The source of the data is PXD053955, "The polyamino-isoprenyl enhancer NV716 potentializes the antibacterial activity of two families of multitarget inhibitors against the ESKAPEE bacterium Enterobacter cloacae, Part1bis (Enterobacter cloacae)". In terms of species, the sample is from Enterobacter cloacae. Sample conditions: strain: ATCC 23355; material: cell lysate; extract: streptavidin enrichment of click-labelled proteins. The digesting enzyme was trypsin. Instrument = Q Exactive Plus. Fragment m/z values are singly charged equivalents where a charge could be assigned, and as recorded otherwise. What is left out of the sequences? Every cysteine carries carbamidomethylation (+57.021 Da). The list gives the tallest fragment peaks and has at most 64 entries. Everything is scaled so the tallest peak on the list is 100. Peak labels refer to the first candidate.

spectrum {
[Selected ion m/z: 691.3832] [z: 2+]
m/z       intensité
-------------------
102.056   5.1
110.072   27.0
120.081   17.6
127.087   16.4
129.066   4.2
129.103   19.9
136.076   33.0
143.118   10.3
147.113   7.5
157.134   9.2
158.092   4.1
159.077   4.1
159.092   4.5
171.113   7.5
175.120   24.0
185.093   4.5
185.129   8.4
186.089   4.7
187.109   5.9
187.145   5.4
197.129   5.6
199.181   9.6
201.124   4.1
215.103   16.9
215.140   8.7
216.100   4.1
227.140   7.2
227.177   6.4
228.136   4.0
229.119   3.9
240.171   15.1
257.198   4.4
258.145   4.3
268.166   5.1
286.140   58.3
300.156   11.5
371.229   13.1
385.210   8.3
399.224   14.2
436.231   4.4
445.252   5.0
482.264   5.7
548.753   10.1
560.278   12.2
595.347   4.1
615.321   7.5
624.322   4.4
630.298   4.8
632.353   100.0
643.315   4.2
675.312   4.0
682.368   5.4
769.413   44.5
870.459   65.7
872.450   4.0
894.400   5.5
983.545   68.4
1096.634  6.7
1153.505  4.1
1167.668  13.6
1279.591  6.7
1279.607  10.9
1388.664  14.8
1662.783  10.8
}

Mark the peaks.
y_5	632.353
y_8	983.545
y_7	870.459
b_3	286.140
y_6	769.413
imm. H	110.072
y_1	175.120
imm. F	120.081
b_2	215.103
b_4	399.224
y_10	1167.668
a_4	371.229
int. DAI	300.156
int. IL-CO	199.181
int. AI-CO	157.134
int. LT	215.140
int. AI	185.129
y_6(2+)	385.210
y_5-NH3	615.321
y_9	1096.634
int. IL	227.177
a_2	187.109
int. PV	197.129
int. LT-CO	187.145
y_3	436.231
a_3	258.145
b_6-H2O	595.347
y_1-NH3	158.092

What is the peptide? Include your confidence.
VDAILTHPVFNR
Confidence: 99%